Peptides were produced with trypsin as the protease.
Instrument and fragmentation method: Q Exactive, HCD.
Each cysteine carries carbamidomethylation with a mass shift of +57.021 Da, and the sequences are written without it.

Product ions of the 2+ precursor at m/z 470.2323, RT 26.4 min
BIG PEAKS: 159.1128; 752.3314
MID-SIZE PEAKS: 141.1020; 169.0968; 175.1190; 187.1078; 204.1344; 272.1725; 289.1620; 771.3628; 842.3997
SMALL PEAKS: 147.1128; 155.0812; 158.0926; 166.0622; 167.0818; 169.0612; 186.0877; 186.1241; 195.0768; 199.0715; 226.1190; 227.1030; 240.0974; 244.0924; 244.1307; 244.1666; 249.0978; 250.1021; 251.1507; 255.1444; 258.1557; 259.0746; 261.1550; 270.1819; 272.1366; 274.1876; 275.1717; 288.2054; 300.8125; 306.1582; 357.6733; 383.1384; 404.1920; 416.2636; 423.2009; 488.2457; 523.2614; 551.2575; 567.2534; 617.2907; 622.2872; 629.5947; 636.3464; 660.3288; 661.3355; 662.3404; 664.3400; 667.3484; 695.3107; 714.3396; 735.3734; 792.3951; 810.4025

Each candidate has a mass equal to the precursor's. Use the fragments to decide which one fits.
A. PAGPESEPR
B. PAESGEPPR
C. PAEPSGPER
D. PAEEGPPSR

Choose A, PAGPESEPR. Matched fragment ions of the b and y series: 10 for A, 5 for B, 4 for C and 4 for D.

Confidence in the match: 0.99
What each peak is: 771.36 y7 | 141.10 a2 | 842.40 y8 | 272.17 y2 | 175.12 y1 | 169.10 b2 | 714.34 y6 | 226.12 b3 | 488.25 y4 | 158.09 y1-NH3 | 617.29 y5 | 255.14 y2-NH3 | 357.67 y6^2